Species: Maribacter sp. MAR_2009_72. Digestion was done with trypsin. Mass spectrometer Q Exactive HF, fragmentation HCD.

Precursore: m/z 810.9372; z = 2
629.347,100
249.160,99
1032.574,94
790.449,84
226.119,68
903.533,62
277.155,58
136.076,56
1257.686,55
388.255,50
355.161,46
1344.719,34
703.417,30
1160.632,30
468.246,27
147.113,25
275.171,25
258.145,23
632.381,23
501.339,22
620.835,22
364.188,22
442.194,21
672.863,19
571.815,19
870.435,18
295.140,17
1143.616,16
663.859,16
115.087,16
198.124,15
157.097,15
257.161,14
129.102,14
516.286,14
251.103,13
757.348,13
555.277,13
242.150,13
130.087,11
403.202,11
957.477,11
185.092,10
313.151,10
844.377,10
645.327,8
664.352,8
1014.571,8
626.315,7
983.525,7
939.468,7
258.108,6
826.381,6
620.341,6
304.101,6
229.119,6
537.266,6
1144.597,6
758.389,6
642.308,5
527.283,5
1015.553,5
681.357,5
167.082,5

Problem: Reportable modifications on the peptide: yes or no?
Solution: None to report.

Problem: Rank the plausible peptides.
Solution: {"LYSPQELSAMILQK": "almost certain"}

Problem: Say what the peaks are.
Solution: 129.102 is y1-18, 130.087 is y1-17, 136.076 is Y immonium, 147.113 is y1, 157.097 is int(SP-28), 167.082 is int(SP-18), 185.092 is int(SP), 198.124 is int(PQ-28), 226.119 is int(PQ), 242.150 is int(LQ), 249.160 is a2, 251.103 is int(YS), 257.161 is y2-18, 258.108 is int(QE), 258.145 is y2-17, 275.171 is y2, 277.155 is b2, 295.140 is int(SPQ-18), 313.151 is int(SPQ), 355.161 is int(PQE), 364.188 is b3, 388.255 is y3, 403.202 is int(LSAM), 442.194 is int(SPQE), 468.246 is int(PQEL), 501.339 is y4, 555.277 is int(PQELS), 571.815 is y10-18^2+, 620.341 is y11-18^2+, 620.835 is y11-17^2+, 626.315 is int(PQELSA), 629.347 is y11^2+, 632.381 is y5, 663.859 is y12-18^2+, 664.352 is y12-17^2+, 672.863 is y12^2+, 703.417 is y6, 790.449 is y7, 903.533 is y8, 1014.571 is y9-18, 1015.553 is y9-17, 1032.574 is y9, 1143.616 is y10-17, 1160.632 is y10, 1257.686 is y11, 1344.719 is y12

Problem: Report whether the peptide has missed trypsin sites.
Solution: No site was missed.